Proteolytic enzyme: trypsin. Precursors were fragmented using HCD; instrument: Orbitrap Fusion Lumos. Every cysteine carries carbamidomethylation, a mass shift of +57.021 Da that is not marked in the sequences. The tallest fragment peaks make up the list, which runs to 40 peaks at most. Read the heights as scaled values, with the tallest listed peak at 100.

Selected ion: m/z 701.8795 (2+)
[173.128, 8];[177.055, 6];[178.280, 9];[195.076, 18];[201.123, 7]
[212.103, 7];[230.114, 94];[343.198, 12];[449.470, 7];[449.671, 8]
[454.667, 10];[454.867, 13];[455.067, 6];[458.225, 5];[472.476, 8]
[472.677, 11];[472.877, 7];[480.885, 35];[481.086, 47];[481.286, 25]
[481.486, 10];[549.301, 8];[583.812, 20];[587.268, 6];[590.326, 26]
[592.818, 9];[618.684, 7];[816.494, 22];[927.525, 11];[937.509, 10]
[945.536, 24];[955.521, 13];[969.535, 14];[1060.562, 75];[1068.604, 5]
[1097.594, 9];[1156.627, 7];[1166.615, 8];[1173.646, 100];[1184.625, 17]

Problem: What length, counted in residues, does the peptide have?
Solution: 12 residues.

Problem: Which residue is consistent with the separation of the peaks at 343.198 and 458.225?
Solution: A difference of 115.027 is observed; it matches aspartate (D), residue mass 115.027.

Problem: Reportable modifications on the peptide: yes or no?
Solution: None to report.

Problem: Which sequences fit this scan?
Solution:
#1 TQIDELLRQSLS: very strong, 99%

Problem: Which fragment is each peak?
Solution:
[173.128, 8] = unknown;[177.055, 6] = unknown;[178.280, 9] = unknown;[195.076, 18] = unknown;[201.123, 7] = y2-H2O+
[212.103, 7] = b2-H2O+;[230.114, 94] = b2+;[343.198, 12] = b3+;[449.470, 7] = unknown;[449.671, 8] = unknown
[454.667, 10] = unknown;[454.867, 13] = unknown;[455.067, 6] = unknown;[458.225, 5] = b4+;[472.476, 8] = unknown
[472.677, 11] = unknown;[472.877, 7] = unknown;[480.885, 35] = unknown;[481.086, 47] = unknown;[481.286, 25] = unknown
[481.486, 10] = unknown;[549.301, 8] = b9++;[583.812, 20] = b10-H2O++;[587.268, 6] = b5+;[590.326, 26] = y5+
[592.818, 9] = b10++;[618.684, 7] = unknown;[816.494, 22] = y7+;[927.525, 11] = y8-H2O+;[937.509, 10] = unknown
[945.536, 24] = y8+;[955.521, 13] = unknown;[969.535, 14] = b8+;[1060.562, 75] = y9+;[1068.604, 5] = unknown
[1097.594, 9] = b9+;[1156.627, 7] = y10-NH3+;[1166.615, 8] = b10-H2O+;[1173.646, 100] = y10+;[1184.625, 17] = b10+

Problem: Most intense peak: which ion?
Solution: m/z 1173.646 = y10+; the last 10 residues (IDELLRQSLS), charge 1+.

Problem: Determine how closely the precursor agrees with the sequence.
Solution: The calculated value is m/z 701.8805, and the resulting error is -1.4 ppm.